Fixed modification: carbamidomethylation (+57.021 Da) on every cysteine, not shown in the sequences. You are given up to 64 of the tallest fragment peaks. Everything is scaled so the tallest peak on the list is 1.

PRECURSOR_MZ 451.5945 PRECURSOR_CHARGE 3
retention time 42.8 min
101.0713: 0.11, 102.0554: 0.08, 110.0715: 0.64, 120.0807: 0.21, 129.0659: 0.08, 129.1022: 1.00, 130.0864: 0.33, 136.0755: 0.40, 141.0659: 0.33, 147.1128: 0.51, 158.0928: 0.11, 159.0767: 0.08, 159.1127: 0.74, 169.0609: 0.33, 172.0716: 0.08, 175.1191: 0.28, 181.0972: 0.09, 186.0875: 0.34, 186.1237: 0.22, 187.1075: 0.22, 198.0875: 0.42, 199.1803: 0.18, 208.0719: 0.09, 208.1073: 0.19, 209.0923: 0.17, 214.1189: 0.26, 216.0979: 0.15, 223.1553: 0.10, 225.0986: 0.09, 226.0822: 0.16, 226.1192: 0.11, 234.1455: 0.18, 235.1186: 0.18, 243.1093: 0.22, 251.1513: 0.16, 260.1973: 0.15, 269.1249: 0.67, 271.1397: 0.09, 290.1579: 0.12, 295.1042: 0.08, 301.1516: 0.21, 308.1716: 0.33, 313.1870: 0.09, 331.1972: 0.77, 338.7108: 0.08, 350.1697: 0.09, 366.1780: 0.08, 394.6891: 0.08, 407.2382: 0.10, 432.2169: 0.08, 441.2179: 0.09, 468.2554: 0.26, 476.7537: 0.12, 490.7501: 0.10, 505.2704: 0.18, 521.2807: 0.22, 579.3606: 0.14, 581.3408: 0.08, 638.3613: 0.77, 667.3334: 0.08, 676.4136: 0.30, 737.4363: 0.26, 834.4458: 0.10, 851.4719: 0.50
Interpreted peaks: 147.1128 (y1 +K); 260.1973 (y2 +L); 441.2179 (b7++); 490.7501 (b8++ +V); 129.1022 (y1-H2O); 130.0864 (y1-NH3); 226.1192 (b2-H2O); 432.2169 (b7-H2O++); 110.0715 (immonium H); 136.0755 (immonium Y)
Best match: DKHLHSYVILK
Reliability: 0.90
Next best: n/a
Monoisotopic mass: 1351.7612 Da | Mass error: +0.3 ppm | Intensity explained: 23% | Backbone bonds with an ion: 4 of 10 | Protein match: ADF-H domain-containing protein (DPMN_051335, A0A9D4CIT1) | Protein positions: 20-30 | Measured neutral mass: 1351.762 Da
Probable second peptide in the scan: ANGASVNVGIHPSK, 3+, precursor 450.91. Ions: 186.0875 (b2); 234.1455 (y2); 243.1093 (b3); 331.1972 (y3); 468.2554 (y4); 581.3408 (y5); 638.3613 (y6); 851.4719 (y8)

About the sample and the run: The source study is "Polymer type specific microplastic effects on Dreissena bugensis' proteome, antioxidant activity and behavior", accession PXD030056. This one is from Dreissena rostriformis bugensis. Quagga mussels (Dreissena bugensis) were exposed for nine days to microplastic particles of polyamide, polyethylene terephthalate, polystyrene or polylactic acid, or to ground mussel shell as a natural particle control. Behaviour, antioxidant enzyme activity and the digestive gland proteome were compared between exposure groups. Conditions of this sample: material: digestive gland. Digestion of the proteins employed trypsin. Instrument for these spectra: Q Exactive HF-X.